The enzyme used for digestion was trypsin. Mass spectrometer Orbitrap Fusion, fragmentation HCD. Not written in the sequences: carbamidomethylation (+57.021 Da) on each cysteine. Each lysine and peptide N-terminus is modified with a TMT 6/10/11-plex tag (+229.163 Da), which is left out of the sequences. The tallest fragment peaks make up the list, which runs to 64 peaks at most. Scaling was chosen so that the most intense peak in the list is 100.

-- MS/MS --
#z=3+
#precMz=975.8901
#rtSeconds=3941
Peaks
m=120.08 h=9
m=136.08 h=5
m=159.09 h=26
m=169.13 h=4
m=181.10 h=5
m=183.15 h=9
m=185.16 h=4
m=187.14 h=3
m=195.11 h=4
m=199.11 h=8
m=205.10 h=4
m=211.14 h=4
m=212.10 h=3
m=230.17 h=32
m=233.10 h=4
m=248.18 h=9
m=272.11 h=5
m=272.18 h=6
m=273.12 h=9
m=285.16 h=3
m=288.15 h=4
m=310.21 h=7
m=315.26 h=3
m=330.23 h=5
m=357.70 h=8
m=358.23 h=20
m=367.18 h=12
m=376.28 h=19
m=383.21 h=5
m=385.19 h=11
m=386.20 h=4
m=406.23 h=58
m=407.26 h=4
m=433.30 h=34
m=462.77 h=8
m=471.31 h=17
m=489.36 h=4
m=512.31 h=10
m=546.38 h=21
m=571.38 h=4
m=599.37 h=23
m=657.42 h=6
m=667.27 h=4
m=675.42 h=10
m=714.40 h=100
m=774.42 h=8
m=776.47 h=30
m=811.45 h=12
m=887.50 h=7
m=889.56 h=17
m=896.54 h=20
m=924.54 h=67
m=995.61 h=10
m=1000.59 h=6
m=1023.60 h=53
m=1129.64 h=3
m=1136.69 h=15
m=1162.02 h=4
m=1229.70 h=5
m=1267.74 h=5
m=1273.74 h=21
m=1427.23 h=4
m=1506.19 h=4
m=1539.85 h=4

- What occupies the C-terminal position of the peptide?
  Lysine, symbol K.

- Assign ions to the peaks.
  159.09 -> imm(W); 181.10 -> internal PT-H2O; 183.15 -> internal PL-CO; 199.11 -> internal PT; 205.10 -> internal MT-CO; 211.14 -> internal PL; 230.17 -> cleaved tag; 233.10 -> internal MT; 273.12 -> internal TGN; 285.16 -> internal GNI; 310.21 -> internal PLV; 330.23 -> a1; 358.23 -> b1; 367.18 -> internal PTW-H2O; 376.28 -> y1; 385.19 -> internal PTW; 386.20 -> internal TGNI; 433.30 -> y2; 471.31 -> b2; 546.38 -> y3; 571.38 -> a3; 599.37 -> b3; 657.42 -> y4-H2O; 675.42 -> y4; 714.40 -> b4; 776.47 -> y5; 811.45 -> b5; 889.56 -> y6; 896.54 -> a6; 924.54 -> b6; 995.61 -> a7; 1023.60 -> b7; 1136.69 -> b8; 1267.74 -> b9; 1273.74 -> y9; 1539.85 -> b12

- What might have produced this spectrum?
  QLQDPLVIMTGNIPTWLTELGK
Confidence: confident, 99%
Alternative assignments: none

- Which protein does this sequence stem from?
  E3 ubiquitin-protein ligase TRIP12 (Trip12, F1LP64), residues 1548 to 1569.

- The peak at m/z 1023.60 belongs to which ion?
  At m/z 1023.60 the ion is b7, which denotes the first 7 residues (QLQDPLV), charge 1+.

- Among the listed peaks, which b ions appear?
  b1, b2, b3, b4, b5, b6, b7, b8, b9 and b12.